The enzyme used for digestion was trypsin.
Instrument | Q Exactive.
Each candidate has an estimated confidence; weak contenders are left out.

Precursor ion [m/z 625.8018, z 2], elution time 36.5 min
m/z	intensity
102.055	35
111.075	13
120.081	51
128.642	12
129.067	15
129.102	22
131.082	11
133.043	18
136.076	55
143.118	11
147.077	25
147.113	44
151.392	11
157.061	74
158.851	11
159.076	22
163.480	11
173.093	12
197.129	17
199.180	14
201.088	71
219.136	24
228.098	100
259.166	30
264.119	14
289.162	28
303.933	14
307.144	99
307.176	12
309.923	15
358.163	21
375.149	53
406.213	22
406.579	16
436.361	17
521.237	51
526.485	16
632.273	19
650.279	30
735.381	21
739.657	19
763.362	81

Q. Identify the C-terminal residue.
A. Lysine, K.

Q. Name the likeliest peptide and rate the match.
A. SSAEIIEDVC[+57.0215]K (0.99)

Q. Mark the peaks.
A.
m/z 102.055: immonium E
m/z 129.102: y1-H2O
m/z 131.082: int(SA-CO)
m/z 133.043: immonium C(cam)
m/z 147.077: a2
m/z 147.113: y1
m/z 157.061: b2-H2O
m/z 159.076: int(SA)
m/z 173.093: int(AE-CO)
m/z 201.088: int(AE)
m/z 228.098: b3-H2O
m/z 307.144: y2
m/z 375.149: b4
m/z 406.213: y3
m/z 521.237: y4
m/z 632.273: y5-H2O
m/z 650.279: y5
m/z 763.362: y6